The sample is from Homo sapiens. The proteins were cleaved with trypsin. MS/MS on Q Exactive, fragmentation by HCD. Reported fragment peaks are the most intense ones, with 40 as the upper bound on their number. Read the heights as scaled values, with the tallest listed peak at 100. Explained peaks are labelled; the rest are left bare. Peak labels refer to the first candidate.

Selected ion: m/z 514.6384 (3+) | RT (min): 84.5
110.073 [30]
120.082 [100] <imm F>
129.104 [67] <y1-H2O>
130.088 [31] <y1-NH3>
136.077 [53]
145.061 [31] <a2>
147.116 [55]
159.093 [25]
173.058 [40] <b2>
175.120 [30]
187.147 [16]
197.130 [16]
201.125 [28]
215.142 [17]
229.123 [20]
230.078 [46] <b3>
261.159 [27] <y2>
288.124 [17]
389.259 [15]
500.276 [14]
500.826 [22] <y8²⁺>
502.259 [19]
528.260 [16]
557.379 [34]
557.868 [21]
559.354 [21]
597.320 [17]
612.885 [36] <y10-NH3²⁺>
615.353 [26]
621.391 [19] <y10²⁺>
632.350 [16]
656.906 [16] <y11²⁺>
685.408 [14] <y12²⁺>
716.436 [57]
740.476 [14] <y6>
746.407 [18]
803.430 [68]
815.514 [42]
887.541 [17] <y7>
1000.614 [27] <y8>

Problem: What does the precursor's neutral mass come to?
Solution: 1540.893 Da, which is the difference m/z − 1.00728 multiplied by 3.

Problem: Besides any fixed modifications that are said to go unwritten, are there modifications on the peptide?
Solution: The answer is no.

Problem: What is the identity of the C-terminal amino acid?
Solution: Lysine [K].

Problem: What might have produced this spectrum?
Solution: DGGAQLLFRPLLNK
Estimated probability: 99%